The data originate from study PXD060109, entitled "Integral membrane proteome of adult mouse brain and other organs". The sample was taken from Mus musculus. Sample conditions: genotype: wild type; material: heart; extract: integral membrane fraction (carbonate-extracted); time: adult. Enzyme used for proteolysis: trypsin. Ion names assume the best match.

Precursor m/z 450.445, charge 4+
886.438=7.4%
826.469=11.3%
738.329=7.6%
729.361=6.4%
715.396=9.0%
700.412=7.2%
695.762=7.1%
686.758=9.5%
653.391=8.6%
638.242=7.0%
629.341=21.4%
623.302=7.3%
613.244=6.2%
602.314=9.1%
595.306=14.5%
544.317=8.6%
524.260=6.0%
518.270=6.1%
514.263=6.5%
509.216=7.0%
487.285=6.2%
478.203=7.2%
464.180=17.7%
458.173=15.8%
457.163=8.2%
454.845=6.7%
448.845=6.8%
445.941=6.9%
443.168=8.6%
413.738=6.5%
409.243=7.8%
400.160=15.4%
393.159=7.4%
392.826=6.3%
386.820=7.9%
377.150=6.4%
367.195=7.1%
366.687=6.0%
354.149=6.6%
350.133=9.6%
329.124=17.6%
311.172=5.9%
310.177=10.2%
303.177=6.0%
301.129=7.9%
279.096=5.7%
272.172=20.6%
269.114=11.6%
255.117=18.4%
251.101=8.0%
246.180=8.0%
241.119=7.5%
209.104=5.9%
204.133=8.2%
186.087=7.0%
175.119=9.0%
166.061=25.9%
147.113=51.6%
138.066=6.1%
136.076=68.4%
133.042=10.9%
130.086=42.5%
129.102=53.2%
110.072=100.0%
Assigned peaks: 110.072 [H immonium], 129.102 [y1-H2O], 130.086 [y1-NH3], 133.042 [C(cam) immonium], 136.076 [Y immonium], 138.066 [a1], 147.113 [y1], 166.061 [b1], 209.104 [int(AH)], 246.180 [y2], 251.101 [int(DY-CO)], 269.114 [b4 2+], 279.096 [int(DY)], 301.129 [a2], 329.124 [b2], 350.133 [int(ADY)], 366.687 [y6 2+], 377.150 [b6 2+], 400.160 [b3], 409.243 [y3], 445.941 [parent-H2O 4+], 457.163 [b7 2+], 464.180 [b12 3+], 478.203 [int(PGHAD)], 595.306 [y5], 638.242 [b11 2+], 686.758 [b12-H2O 2+], 695.762 [b12 2+], 886.438 [y8]
Possible sequences:
1. (+27.99)-HYAHTDC(+57.02)PGHADYVK, probability 0.85
Mods: formylation on the N-terminus and carbamidomethylation on C7
Elemental formula: C78H107N23O25S
Monoisotopic mass: 1797.7529 Da
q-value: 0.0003
Organism: Mus musculus
Precursor neutral mass: 1797.751 Da